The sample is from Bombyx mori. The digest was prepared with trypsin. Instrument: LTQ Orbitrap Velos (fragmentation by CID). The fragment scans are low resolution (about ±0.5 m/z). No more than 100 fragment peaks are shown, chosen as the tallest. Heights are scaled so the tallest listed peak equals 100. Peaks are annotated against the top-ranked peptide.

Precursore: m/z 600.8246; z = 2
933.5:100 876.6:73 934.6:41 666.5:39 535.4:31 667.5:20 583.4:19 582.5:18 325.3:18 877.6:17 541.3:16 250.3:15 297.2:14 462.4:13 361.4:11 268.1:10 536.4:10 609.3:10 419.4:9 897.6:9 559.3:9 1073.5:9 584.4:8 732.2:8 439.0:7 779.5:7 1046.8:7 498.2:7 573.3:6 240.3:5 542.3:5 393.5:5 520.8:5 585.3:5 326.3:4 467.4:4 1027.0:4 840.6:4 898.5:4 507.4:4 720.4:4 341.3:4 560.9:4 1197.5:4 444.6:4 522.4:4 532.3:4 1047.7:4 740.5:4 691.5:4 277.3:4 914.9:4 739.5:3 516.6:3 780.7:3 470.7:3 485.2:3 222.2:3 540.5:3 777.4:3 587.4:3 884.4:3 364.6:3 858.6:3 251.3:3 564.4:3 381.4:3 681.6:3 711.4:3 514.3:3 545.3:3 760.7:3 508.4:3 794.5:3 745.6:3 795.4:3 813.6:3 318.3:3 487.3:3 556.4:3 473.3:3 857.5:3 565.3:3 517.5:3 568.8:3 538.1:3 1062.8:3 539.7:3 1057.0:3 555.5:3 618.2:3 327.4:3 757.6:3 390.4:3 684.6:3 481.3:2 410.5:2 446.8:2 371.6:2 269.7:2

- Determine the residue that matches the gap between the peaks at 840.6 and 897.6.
  The step is 57.0; glycine (G) has residue mass 57.0 and matches it.

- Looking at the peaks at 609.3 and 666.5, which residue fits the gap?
  Peak-to-peak difference 57.2; matches glycine (G), residue mass 57.0.

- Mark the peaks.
  - y3, 361.4
- y4, 462.4
- y5, 609.3
- y6, 666.5
- y7, 779.5
- y8, 876.6
- y9, 933.5
- b3, 268.1
- b4, 325.3
- b6, 535.4
- b8, 739.5
- b9, 840.6
- b10, 897.6
- y8-H2O, 858.6
- b3-H2O, 250.3
- a3, 240.3
- a4, 297.2
- b6 iso1, 536.4
- y6 iso1, 667.5
- y8 iso1, 877.6
- b10 iso1, 898.5
- y9 iso1, 934.6

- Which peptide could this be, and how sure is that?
  - GPIGPIGFTGER (confident)

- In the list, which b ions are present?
  b3, b4, b6, b8, b9 and b10.

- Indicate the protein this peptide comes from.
  Collagen IV NC1 domain-containing protein (692625, A0A8R2M9X2), residues 632 to 643.

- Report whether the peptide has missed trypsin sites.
  Missed cleavages: none.